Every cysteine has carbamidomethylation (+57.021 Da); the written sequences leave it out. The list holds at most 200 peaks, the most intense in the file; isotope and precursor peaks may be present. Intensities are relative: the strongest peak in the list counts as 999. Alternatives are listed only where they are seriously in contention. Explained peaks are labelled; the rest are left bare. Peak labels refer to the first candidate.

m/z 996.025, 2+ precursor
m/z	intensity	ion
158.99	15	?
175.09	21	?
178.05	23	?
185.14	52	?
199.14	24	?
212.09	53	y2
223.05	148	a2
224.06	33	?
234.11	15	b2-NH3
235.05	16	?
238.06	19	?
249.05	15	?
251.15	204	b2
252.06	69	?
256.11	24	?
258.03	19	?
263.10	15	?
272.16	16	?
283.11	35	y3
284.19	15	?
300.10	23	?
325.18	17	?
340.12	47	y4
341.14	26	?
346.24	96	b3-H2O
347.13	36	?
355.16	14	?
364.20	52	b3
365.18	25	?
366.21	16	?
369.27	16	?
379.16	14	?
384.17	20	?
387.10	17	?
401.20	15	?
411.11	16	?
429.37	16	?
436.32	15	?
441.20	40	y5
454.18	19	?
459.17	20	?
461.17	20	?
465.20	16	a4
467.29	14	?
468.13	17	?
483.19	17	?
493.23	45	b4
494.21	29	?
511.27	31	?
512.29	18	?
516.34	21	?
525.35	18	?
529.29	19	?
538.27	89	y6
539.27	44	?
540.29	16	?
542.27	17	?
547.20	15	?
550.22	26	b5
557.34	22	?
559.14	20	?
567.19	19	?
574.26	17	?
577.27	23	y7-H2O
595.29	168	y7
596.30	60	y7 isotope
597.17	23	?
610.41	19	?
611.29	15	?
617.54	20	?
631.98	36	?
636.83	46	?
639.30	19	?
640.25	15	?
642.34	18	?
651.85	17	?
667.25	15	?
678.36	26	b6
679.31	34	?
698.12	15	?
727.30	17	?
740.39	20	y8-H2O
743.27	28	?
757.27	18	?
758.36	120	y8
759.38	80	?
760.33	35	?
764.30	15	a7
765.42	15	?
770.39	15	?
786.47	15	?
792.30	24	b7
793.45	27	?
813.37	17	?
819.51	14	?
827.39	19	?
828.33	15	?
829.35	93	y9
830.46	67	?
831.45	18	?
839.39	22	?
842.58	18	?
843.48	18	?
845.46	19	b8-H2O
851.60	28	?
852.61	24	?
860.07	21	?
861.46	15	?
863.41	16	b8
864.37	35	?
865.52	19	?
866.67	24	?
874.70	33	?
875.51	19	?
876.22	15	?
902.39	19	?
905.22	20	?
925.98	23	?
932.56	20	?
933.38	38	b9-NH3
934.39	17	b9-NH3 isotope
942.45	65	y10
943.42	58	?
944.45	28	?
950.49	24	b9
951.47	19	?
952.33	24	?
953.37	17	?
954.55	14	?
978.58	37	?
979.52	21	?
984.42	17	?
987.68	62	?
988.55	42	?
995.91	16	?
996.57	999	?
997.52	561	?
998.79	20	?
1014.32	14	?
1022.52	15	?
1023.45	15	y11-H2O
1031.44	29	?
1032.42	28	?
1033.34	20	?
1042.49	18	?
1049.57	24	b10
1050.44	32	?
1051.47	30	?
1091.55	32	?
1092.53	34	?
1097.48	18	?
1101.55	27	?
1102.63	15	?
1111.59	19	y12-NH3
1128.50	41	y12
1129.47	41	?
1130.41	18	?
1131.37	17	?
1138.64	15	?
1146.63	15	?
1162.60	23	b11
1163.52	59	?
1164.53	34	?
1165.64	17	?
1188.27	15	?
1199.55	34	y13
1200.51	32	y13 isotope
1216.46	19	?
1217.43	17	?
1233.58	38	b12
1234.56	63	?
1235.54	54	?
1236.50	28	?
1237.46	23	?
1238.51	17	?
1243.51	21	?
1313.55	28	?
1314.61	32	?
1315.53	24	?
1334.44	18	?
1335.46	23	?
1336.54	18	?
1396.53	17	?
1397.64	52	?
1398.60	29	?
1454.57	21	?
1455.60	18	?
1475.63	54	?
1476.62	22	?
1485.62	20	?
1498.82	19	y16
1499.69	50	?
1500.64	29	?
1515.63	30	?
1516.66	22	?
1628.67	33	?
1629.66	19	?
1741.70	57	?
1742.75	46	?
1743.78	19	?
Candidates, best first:
* HLLEGQNASVLAYGPTGAGK(+8.01), probability 0.99
Modified residues: a heavy SILAC label on K20
Molecular formula: C81[13C]6H139N23[15N]2O28
Calculated monoisotopic mass: 1990.0363 Da
Share of listed intensity explained: 25%
Precursor neutral mass: 1990.035 Da
Order taken from the database: H1-L2, G19-K20

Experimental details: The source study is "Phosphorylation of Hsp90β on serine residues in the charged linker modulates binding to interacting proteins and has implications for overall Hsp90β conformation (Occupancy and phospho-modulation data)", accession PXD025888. The analysed material came from Homo sapiens. Data were collected on Orbitrap Fusion. Fragment masses are of low resolution, good to about 0.5 m/z.